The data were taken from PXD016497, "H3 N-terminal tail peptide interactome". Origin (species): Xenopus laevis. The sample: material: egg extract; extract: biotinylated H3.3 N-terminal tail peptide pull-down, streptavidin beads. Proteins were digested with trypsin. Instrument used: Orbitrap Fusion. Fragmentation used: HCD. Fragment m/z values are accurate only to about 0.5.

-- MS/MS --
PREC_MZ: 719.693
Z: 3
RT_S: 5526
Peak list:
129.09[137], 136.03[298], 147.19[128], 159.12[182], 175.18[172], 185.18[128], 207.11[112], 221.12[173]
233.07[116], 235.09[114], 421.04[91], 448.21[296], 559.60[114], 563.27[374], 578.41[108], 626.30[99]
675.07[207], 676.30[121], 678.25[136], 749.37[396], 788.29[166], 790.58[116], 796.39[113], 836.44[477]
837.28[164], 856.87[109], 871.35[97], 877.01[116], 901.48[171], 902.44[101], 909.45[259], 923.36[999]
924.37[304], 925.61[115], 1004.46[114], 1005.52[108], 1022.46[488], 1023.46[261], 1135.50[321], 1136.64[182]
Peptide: FSPNTSQFLLVSSWDSSVR (0.99)
PTMs: none; Calculated monoisotopic mass: 2156.0538 Da; Intensity explained: 59%; Cleavages seen: 9 of 18; Measured neutral mass: 2156.057 Da; Residues the ladder does not order: F1-S2, P3-N4, T5-F8, L9-V11, S16-V18
Peak assignments: 923.36 y8, 1022.46 y9 or b9, 836.44 y7, 749.37 y6, 563.27 y5, 1135.50 y10 or b10, 924.37 y8 M+1, 448.21 y4, 909.45 b8, 159.12 Imm-W, 175.18 y1, 837.28 y7 M+1, 235.09 b2, 1004.46 b9-H2O or y9-H2O, 207.11 a2, 856.87 y15(2+)